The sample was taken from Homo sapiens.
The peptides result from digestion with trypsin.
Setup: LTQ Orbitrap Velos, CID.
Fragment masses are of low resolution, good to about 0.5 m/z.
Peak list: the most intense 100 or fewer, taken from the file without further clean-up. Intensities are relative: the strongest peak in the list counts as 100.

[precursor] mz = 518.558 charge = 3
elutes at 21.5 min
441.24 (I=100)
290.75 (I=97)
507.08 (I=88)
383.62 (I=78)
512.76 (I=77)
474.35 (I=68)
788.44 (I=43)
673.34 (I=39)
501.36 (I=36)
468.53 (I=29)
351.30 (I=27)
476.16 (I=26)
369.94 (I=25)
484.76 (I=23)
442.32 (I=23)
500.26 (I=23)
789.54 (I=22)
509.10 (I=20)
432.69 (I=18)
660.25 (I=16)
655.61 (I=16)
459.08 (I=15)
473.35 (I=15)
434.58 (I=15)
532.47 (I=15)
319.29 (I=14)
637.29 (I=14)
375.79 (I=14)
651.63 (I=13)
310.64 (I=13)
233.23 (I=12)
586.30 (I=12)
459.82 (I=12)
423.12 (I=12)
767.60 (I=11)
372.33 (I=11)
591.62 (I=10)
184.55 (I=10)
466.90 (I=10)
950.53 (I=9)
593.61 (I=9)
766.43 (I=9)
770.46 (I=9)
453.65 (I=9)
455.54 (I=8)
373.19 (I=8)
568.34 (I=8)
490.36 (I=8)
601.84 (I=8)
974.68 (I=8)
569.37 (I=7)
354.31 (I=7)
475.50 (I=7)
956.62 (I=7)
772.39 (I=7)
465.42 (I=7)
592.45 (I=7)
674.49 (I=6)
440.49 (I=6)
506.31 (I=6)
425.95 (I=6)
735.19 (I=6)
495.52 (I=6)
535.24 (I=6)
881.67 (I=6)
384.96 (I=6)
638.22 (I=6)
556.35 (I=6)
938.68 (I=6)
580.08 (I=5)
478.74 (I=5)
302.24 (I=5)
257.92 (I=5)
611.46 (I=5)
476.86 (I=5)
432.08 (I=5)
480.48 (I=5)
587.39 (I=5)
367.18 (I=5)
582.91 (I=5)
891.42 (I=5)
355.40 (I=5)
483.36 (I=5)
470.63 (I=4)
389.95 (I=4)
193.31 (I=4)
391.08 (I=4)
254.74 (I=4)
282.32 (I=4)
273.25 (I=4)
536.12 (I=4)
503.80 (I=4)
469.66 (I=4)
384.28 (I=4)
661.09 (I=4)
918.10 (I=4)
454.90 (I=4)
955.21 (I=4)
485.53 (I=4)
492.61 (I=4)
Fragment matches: 372.33: y3 | 473.35: y4 | 586.30: y5 | 673.34: y6 | 788.44: y7 | 466.90: y13+++ | 351.30: b3 | 465.42: b4 | 233.23: b4++ | 290.75: b5++ | 637.29: b6 | 319.29: b6++ | 766.43: b7 | 383.62: b7++ | 441.24: b8++ | 484.76: b9++ | 660.25: b12++ | 474.35: b13+++ | 532.47: b10-H2O++ | 512.76: precursor-H2O+++ | 587.39: y5 M+1 | 638.22: b6 M+1 | 674.49: y6 M+1 | 789.54: y7 M+1
Ranking:
1) RGHNDGEDSLTHTD, almost certain, 99%
Mods: none | Formula: C60H92N22O27 | Share of listed intensity explained: 49% | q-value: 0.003 | Protein match: Myeloid leukemia factor 1 (MLF1, P58340) | Residues: 55-68 | Taxon: Homo sapiens | Observed mass: 1552.652 Da | Stretches of unproven order: G2-H3